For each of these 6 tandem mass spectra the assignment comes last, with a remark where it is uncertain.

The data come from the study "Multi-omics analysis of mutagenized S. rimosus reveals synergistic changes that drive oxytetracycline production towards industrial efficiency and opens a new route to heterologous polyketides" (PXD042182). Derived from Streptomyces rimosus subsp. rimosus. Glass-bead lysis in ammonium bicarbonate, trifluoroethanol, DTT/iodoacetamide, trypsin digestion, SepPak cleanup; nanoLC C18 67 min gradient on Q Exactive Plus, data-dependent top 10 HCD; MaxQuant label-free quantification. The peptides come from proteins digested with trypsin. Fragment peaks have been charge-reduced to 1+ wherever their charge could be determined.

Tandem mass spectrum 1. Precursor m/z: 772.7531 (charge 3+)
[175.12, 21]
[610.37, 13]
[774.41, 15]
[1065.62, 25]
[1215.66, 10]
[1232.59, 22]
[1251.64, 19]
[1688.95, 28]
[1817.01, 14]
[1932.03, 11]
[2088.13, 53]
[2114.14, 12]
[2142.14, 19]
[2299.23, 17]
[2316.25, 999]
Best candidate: IDRDQPLNGLELGERPAPVAR
Probability correct: 0.90
Competing matches: none close
Fragment annotation: 175.12 = y1 | 610.37 = y6 | 1065.62 = y10 | 1688.95 = y16 | 1817.01 = y17 | 1932.03 = y18 | 2088.13 = y19 | 1251.64 = b11 | 2142.14 = b20 | 2114.14 = a20 | 2316.25 = p

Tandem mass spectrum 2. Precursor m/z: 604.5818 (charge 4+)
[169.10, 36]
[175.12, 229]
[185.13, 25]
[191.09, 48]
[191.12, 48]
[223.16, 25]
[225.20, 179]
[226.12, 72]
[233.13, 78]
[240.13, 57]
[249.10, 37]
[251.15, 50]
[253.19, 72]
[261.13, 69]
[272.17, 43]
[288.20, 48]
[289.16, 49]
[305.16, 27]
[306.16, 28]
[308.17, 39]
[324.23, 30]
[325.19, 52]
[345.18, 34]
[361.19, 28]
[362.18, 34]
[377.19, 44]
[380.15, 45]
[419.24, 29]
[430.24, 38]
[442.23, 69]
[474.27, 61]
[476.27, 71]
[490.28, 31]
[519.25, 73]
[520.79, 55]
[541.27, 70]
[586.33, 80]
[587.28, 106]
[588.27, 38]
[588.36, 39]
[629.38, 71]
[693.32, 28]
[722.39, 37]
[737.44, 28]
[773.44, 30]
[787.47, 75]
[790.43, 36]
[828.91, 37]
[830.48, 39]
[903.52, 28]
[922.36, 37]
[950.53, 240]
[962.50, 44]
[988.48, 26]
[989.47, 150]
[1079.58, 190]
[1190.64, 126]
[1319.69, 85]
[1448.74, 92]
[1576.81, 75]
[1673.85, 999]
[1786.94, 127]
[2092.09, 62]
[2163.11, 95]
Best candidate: (+26.02)-LLAPAHLPQEQSQRPGHVPSAR
Probability correct: 0.40
Competing matches: none close
Fragment annotation: 175.12 = y1 | 430.24 = y4 | 1319.69 = y12 | 1448.74 = y13 | 1576.81 = y14 | 1673.85 = y15 | 1786.94 = y16 | 962.50 = y17^2 | 2092.09 = y19 | 2163.11 = y20 | 253.19 = b2 | 324.23 = b3 | 629.38 = b6 | 828.91 = y15-17^2 | 225.20 = a2 | 169.10 = int AP | 185.13 = int LA | 223.16 = int HL-28 | 226.12 = int PQ | 240.13 = int APA | 251.15 = int HL | 306.16 = int PAH | 377.19 = int APAH | 419.24 = int PAHL | 476.27 = int HLPQ

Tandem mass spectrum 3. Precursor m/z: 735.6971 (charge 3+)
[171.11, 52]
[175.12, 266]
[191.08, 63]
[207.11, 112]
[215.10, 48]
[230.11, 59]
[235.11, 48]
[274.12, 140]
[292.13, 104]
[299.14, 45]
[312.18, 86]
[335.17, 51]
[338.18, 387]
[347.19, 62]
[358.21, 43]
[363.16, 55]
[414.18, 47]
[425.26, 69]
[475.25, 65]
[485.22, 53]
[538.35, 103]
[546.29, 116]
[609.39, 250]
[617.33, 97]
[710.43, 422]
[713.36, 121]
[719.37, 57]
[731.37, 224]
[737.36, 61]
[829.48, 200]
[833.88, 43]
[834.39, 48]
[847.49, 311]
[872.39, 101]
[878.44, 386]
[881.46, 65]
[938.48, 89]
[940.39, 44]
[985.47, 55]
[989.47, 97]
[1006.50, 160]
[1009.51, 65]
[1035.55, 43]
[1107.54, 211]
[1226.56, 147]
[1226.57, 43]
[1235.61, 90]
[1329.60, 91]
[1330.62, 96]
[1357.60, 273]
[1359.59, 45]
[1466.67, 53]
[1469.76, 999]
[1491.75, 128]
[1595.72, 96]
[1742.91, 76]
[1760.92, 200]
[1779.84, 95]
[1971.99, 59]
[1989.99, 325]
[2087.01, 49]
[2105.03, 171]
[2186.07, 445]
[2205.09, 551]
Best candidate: VDNDLRPGAAC(+57.02)GMHTALIHR at M+1
Probability correct: 0.99
Competing matches: none close
Fragment annotation: 175.12 = y1 | 312.18 = y2 | 425.26 = y3 | 538.35 = y4 | 609.39 = y5 | 710.43 = y6 | 847.49 = y7 | 1035.55 = y9 | 1491.75 = y14 | 1760.92 = y16 | 1989.99 = y18 | 2105.03 = y19 | 215.10 = b2 | 713.36 = b6 | 938.48 = b9 | 1009.51 = b10 | 1226.56 = b12 | 1357.60 = b13 | 1595.72 = b15 | 833.88 = b16^2 | 1779.84 = b17 | 829.48 = y7-18 | 737.36 = y14-18^2 | 1742.91 = y16-18 | 1971.99 = y18-18 | 2087.01 = y19-18 | 1006.50 = b19-18^2 | 1329.60 = a13 | 1330.62 = a13+i

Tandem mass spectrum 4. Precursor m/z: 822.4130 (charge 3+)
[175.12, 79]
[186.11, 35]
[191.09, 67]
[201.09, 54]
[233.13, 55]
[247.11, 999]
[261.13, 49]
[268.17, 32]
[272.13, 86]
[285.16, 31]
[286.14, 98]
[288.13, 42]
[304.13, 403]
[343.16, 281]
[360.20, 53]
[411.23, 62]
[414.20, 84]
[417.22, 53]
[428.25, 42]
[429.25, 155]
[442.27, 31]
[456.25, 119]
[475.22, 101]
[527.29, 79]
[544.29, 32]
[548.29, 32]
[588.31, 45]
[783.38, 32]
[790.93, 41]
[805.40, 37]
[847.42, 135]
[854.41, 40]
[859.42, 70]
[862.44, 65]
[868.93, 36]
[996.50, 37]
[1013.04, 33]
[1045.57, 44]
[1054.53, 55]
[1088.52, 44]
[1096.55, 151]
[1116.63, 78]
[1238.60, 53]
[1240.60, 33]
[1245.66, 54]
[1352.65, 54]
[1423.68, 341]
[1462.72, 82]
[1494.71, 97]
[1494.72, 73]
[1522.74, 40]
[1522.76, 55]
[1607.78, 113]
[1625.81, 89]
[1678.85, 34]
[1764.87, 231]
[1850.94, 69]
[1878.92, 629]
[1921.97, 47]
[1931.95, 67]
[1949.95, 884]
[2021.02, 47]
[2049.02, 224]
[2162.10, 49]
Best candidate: AAEAIAPTHPHPGVESGAANAVLGPM
Probability correct: 0.99
Competing matches: none close
Fragment annotation: 247.11 = y2 | 304.13 = y3 | 417.22 = y4 | 272.13 = b3 | 343.16 = b4 | 456.25 = b5 | 527.29 = b6 | 862.44 = b9 | 1096.55 = b11 | 847.42 = b18^2 | 1764.87 = b19 | 1878.92 = b20 | 1949.95 = b21 | 2049.02 = b22 | 2162.10 = b23 | 1352.65 = y15-17 | 996.50 = y21-18^2 | 588.31 = b12-18^2 | 1931.95 = b21-18 | 428.25 = a5 | 1921.97 = a21 | 2021.02 = a22 | 201.09 = int AE | 268.17 = int LGP | 285.16 = int NAV | 286.14 = int GVE

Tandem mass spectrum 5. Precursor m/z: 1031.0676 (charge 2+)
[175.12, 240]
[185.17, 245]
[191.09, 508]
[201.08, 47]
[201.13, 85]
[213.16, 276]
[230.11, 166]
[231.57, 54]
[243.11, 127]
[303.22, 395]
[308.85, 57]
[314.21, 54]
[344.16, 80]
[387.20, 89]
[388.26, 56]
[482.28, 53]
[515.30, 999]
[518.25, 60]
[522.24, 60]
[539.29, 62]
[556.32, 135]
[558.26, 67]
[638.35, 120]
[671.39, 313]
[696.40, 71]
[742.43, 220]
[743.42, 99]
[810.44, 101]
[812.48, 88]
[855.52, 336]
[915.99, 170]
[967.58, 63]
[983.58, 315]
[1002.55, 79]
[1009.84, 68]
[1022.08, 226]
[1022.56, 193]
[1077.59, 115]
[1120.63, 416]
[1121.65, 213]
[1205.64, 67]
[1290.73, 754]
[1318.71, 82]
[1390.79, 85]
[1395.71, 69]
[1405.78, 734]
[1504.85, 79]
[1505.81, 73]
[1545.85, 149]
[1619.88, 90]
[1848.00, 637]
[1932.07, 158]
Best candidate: VITQNVDGLHQLAGVPDRK at M+1
Probability correct: 0.99
Competing matches: none close
Fragment annotation: 303.22 = y2 | 515.30 = y4 | 671.39 = y6 | 742.43 = y7 | 855.52 = y8 | 983.58 = y9 | 1120.63 = y10 | 1290.73 = y12 | 1405.78 = y13 | 1504.85 = y14 | 1848.00 = y17 | 213.16 = b2 | 314.21 = b3 | 556.32 = b5 | 1077.59 = b10 | 539.29 = b10^2 | 1205.64 = b11 | 1318.71 = b12 | 1545.85 = b15 | 915.99 = y17-17^2 | 638.35 = b6-17 | 185.17 = a2 | 1022.08 = p-17^2 | 230.11 = int TQ | 243.11 = int QN | 344.16 = int TQN

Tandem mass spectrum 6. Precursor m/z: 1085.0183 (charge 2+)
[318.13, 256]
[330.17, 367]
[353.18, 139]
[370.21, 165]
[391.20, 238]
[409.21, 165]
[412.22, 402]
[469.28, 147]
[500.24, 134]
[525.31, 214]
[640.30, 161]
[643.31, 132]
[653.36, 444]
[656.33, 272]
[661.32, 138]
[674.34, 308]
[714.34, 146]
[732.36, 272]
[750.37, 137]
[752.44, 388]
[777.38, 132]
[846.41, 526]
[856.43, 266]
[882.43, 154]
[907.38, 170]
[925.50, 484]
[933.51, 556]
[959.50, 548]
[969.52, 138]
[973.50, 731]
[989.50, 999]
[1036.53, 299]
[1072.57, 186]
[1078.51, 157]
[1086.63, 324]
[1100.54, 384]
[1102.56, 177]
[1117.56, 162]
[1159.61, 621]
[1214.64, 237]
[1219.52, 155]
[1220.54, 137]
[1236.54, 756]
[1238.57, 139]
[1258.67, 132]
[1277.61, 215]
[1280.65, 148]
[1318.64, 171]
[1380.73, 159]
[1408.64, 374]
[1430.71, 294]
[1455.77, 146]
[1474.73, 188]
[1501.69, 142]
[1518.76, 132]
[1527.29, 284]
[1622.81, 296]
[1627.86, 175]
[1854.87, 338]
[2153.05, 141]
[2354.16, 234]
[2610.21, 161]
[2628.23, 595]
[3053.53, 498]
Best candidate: SEIFTTAEDNQPSVQIQVY
Probability correct: 0.60
Competing matches: none close
Fragment annotation: 409.21 = y3 | 933.51 = y8 | 330.17 = b3 | 750.37 = b7 | 1236.54 = b11 | 391.20 = y3-18 | 661.32 = b6-18 | 732.36 = b7-18 | 1219.52 = b11-17 | 1501.69 = b14-18